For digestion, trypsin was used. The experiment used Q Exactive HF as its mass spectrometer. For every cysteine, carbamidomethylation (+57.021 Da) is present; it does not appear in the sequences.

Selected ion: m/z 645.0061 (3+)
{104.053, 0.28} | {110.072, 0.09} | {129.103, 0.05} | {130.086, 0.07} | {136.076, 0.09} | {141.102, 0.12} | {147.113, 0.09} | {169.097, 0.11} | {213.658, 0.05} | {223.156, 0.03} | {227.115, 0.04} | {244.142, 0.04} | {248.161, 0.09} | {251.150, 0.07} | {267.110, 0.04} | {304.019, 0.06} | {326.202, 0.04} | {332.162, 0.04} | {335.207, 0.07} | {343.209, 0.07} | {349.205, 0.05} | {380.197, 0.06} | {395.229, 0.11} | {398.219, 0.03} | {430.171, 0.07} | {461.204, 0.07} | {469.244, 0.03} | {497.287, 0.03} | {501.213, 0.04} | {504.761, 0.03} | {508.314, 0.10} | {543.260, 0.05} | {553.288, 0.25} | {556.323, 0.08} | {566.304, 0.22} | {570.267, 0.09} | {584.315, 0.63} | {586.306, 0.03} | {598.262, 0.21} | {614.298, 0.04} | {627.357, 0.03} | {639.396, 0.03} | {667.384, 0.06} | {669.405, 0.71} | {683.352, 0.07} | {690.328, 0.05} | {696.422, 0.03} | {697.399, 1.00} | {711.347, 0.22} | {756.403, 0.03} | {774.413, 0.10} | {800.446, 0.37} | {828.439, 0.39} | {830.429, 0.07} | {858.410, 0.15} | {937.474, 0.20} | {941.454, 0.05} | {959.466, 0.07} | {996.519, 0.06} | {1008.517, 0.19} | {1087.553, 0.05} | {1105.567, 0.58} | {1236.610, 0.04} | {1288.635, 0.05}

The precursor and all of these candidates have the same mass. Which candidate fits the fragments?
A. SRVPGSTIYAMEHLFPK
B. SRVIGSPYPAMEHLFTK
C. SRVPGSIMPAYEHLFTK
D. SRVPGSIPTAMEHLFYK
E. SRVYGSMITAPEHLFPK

The answer is C. Matched b and y ions: 5 for A, 11 for B, 20 for C, 8 for D and 3 for E.

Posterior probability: 0.99
Fragment ions:
147.113 → y1
248.161 → y2
395.229 → y3
508.314 → y4
774.413 → y6
937.474 → y7
469.244 → y7 2+
1008.517 → y8
504.761 → y8 2+
1105.567 → y9
553.288 → y9 2+
1236.610 → y10
244.142 → b2
343.209 → b3
497.287 → b5
584.315 → b6
697.399 → b7
349.205 → b7 2+
828.439 → b8
1288.635 → b12
129.103 → y1-H2O
130.086 → y1-NH3
627.357 → y5-H2O
756.403 → y6-H2O
1087.553 → y9-H2O
227.115 → b2-NH3
566.304 → b6-H2O
556.323 → a6
669.405 → a7
800.446 → a8
141.102 → internal PA-CO
169.097 → internal PA
223.156 → internal HL-CO
251.150 → internal HL
267.110 → internal EH
332.162 → internal SIM
398.219 → internal HLF
430.171 → internal YEH
461.204 → internal PAYE
501.213 → internal AYEH
543.260 → internal YEHL
598.262 → internal PAYEH
711.347 → internal PAYEHL
104.053 → immonium M
110.072 → immonium H
136.076 → immonium Y